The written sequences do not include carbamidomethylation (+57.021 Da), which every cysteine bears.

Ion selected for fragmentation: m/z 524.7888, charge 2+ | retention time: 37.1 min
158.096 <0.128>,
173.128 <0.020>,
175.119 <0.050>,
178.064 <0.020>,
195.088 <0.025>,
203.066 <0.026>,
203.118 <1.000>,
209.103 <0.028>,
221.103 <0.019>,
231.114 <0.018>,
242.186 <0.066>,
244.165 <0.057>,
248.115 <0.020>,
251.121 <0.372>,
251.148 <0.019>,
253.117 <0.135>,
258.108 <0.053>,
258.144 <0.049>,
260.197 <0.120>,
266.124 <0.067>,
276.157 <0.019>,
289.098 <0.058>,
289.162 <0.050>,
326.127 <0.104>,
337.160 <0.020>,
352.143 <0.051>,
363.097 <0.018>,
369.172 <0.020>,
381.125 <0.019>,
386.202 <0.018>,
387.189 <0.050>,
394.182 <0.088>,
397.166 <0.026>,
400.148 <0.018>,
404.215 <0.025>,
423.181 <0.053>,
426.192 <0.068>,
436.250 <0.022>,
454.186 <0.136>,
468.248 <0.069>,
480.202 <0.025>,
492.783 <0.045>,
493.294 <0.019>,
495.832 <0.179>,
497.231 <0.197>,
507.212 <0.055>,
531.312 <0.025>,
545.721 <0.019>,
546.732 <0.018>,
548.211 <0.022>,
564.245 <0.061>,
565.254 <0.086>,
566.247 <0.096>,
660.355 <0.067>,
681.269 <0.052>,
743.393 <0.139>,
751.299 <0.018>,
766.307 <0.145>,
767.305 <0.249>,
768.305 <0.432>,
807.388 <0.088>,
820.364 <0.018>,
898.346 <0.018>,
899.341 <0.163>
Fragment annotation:
- y2 +LK, 260.20
- y5 +AAE, 531.31
- y6 +E, 660.36
- y7 +M[Oxidation], 807.39
- y8++ +K, 468.25
- b2 +LK, 242.19
- y7-CH4SO, 743.39
- y8-CH4SO++, 436.25
- b4-NH3++, 251.12
Best hit: LKM[Oxidation]EAAELK
Chance of being right: 0.90
Modifications: oxidation on M3; Formula: C45H81N11O15S; Calculated mass: 1047.5634 Da; Mass error: -0.4 ppm; Intensity explained: 18%; Neutral mass: 1047.563 Da; Residues the ladder does not order: A5-E7, L8-K9

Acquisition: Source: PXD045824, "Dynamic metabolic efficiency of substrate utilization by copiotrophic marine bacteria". Species listed for the study: Alteromonas macleodii and Ruegeria pomeroyi DSS-3. Experimental condition: strain: DSS-3; material: cells; medium: acetate. enzyme=trypsin. Measured on Orbitrap Fusion.